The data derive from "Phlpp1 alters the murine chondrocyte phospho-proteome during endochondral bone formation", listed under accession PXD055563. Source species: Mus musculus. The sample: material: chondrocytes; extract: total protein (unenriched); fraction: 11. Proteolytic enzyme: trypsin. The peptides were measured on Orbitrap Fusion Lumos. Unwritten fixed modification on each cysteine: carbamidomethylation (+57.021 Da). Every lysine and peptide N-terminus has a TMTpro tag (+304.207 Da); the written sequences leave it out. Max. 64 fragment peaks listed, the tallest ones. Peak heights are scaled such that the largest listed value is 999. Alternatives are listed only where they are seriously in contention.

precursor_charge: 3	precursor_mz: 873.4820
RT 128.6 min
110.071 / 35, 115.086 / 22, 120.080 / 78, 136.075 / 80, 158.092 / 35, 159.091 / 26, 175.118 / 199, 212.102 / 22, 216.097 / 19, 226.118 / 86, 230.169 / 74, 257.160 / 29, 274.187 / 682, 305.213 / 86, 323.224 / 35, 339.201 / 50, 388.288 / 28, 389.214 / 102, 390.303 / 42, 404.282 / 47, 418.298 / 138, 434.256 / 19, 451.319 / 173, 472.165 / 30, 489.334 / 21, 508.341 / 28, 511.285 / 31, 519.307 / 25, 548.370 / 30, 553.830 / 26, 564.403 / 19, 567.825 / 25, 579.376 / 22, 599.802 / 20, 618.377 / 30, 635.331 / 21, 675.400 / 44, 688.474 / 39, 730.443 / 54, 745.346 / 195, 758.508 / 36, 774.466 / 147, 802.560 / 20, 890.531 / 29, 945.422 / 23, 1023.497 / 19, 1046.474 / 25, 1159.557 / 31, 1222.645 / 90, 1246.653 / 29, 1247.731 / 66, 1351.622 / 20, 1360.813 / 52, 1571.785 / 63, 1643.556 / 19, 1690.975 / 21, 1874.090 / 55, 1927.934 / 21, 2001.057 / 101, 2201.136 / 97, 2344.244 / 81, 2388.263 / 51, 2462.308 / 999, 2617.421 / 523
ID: unknown
Neutral mass: 2617.424 Da